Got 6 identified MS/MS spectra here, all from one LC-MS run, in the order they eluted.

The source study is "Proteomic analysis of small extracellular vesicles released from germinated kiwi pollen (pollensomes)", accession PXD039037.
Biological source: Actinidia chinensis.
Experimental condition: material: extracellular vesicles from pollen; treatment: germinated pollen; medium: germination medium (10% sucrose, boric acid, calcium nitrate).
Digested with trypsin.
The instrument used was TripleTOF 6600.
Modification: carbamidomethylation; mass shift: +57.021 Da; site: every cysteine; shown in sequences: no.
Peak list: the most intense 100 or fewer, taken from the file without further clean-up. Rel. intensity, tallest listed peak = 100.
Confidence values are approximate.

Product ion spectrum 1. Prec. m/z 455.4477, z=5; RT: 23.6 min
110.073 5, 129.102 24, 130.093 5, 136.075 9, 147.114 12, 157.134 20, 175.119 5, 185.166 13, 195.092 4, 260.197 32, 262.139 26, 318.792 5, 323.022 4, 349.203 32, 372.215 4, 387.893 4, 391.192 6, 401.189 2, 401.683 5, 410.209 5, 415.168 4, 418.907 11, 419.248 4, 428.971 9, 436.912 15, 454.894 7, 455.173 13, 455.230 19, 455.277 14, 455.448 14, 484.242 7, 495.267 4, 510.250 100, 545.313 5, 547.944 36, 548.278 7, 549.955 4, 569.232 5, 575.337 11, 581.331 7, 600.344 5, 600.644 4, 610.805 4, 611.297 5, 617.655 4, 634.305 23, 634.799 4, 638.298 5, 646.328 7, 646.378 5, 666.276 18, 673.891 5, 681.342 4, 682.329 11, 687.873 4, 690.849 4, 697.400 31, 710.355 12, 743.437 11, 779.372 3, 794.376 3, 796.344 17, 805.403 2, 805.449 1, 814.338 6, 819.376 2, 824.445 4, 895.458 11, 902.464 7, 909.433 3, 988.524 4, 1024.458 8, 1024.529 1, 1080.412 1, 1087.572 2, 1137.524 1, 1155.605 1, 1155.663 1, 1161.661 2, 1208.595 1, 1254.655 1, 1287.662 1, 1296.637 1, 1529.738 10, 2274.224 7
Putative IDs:
1. YGHGPGASSIGKPALHPATVDLK - very strong, 99%
Mass error: +2.5 ppm | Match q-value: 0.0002 | Precursor neutral mass: 2272.202 Da
Peaks accounted for:
- imm H, 110.07
- y1-H2O, 129.10
- imm Y, 136.08
- y1, 147.11
- y2, 260.20
- y7++, 372.22
- y11+++, 387.89
- b4, 415.17
- parent^5, 455.45
- int(PATVD), 484.24
- y16+++, 545.31
- y5, 575.34
- y11++, 581.33
- b19+++, 600.64
- y6, 646.38
- y13++, 673.89
- y7, 743.44
- b9-H2O, 796.34
- b17-H2O++, 805.40
- b9, 814.34
- b10-H2O, 909.43
- y11, 1161.66

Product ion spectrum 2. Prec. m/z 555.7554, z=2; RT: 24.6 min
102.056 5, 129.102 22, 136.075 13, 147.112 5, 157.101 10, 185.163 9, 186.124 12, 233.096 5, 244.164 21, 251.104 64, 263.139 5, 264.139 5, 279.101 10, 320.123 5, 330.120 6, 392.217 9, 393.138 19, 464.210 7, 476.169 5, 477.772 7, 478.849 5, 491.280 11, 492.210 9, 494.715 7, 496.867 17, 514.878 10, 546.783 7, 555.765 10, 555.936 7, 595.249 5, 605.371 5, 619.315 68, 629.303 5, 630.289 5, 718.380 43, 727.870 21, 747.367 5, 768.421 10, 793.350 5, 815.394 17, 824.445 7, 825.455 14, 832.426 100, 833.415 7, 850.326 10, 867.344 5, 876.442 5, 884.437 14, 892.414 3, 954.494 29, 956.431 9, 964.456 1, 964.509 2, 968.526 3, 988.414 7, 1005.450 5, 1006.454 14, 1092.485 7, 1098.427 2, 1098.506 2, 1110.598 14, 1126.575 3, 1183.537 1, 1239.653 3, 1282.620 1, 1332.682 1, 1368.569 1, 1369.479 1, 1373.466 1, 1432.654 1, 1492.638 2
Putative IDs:
1. DYNVDM[+15.9949]IPK - strong, 90%
Mass error: -9.1 ppm | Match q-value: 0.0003 | Precursor neutral mass: 1109.496 Da
Peaks accounted for:
- y1-H2O, 129.10
- imm Y, 136.08
- y1, 147.11
- y2, 244.16
- a2, 251.10
- b2, 279.10
- b3, 393.14
- a4, 464.21
- b4, 492.21
- y5, 619.32
- y6, 718.38
- y7-CH4SO, 768.42
- y7-NH3, 815.39
- y7, 832.43
- b7-NH3, 850.33
- b7, 867.34

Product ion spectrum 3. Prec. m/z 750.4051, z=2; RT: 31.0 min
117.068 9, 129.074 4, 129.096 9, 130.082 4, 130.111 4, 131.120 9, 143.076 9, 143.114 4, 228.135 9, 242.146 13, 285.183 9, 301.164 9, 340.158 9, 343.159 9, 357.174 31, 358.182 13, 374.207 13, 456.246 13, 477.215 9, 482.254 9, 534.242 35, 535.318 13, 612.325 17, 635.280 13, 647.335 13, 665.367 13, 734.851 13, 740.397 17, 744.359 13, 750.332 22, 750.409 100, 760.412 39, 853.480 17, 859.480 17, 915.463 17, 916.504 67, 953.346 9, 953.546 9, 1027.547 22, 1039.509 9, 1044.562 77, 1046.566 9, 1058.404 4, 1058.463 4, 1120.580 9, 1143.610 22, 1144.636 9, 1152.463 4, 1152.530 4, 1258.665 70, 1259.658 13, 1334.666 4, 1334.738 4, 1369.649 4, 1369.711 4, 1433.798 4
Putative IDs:
1. LQDVQGVLLCAQR - very strong, 99%
Mass error: +2.0 ppm | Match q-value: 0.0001 | Precursor neutral mass: 1498.796 Da
Peaks accounted for:
- int(VQ), 228.14
- b2, 242.15
- int(QDV), 343.16
- b3, 357.17
- b4, 456.25
- y4, 534.24
- y5, 647.34
- b7, 740.40
- y6, 760.41
- b8, 853.48
- y7, 859.48
- y8, 916.50
- y9-NH3, 1027.55
- y9, 1044.56
- y10, 1143.61
- y11, 1258.67
- y11 M+1, 1259.66
- y12-NH3, 1369.71

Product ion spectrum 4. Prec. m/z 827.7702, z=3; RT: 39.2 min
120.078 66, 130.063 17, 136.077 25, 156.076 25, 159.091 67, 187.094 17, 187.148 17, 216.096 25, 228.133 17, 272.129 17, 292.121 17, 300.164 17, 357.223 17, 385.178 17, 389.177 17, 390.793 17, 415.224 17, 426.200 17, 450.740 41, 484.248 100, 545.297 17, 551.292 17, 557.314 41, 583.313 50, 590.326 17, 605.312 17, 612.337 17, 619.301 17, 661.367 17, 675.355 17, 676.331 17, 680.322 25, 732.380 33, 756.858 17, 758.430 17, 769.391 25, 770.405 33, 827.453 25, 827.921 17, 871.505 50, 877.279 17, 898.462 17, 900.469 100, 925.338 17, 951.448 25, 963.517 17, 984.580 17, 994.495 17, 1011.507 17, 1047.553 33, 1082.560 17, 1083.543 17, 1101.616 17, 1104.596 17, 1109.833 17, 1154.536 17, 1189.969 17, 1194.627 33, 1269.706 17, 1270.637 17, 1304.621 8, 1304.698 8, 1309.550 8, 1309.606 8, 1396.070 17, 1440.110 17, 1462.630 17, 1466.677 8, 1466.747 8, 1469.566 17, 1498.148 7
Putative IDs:
1. LGYQKPALIESSFFPALQGETGK - strong, 90%
Mass error: -2.6 ppm | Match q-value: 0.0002 | Precursor neutral mass: 2480.289 Da
Peaks accounted for:
- imm F, 120.08
- imm Y, 136.08
- y9++, 450.74
- b10++, 557.31
- b5, 590.33
- y6, 619.30
- y13-NH3++, 676.33
- y7, 732.38
- b7, 758.43
- b8, 871.51
- y9, 900.47
- b9, 984.58
- y10, 1047.55
- y11, 1194.63
- b12-H2O, 1269.71
- b12-NH3, 1270.64

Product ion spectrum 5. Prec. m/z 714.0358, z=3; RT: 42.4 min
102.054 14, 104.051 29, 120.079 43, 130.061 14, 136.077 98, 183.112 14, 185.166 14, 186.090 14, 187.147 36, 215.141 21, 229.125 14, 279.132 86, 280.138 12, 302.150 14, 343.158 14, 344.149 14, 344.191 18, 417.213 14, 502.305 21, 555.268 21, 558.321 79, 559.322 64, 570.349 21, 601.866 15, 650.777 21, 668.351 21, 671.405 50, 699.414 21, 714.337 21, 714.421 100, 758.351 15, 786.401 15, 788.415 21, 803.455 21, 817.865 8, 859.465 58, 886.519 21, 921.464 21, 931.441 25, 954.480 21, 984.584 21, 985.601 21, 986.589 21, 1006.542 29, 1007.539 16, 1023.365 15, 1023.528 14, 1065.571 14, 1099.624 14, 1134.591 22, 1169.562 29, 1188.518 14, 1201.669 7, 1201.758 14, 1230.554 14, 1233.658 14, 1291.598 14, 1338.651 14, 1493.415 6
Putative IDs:
1. TLELLESNAYFGMLPSQVK - strong, 90%
Mass error: -3.1 ppm | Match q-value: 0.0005 | Precursor neutral mass: 2139.086 Da
Peaks accounted for:
- imm E, 102.05
- imm M, 104.05
- imm F, 120.08
- imm Y, 136.08
- b2, 215.14
- int(GML), 302.15
- y5, 558.32
- b5, 570.35
- y6, 671.41
- y8, 859.47
- b9-NH3, 954.48
- y9, 1006.54
- y9 M+1, 1007.54
- b12, 1338.65

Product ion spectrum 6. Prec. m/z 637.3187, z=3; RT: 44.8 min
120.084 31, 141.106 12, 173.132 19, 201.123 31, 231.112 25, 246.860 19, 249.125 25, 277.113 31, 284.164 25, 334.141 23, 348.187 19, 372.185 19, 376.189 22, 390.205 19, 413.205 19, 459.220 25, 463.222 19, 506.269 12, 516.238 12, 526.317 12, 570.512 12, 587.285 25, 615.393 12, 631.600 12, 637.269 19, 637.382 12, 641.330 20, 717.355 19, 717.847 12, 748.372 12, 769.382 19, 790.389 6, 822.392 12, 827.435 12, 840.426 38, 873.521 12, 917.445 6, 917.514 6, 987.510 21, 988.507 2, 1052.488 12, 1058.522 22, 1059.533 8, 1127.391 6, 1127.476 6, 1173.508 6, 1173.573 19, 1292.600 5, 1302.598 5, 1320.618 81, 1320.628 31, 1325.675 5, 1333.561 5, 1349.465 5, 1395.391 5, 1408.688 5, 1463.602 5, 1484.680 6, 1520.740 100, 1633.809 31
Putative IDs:
1. EFISIFDAFAQDLEHK - very strong, 99%
Mass error: +4.4 ppm | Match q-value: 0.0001 | Precursor neutral mass: 1908.934 Da
Peaks accounted for:
- int(IS), 201.12
- a2, 249.13
- b2, 277.11
- int(FDA), 334.14
- b3-H2O, 372.19
- y6-H2O++, 376.19
- b3, 390.21
- b4-H2O, 459.22
- int(SIFD), 463.22
- y10++, 587.29
- y5, 641.33
- y12++, 717.36
- y6, 769.38
- y7, 840.43
- b9-H2O, 1052.49
- y9, 1058.52
- y9 M+1, 1059.53
- y10, 1173.57
- y11-H2O, 1302.60
- y11, 1320.62
- y13, 1520.74
- y14, 1633.81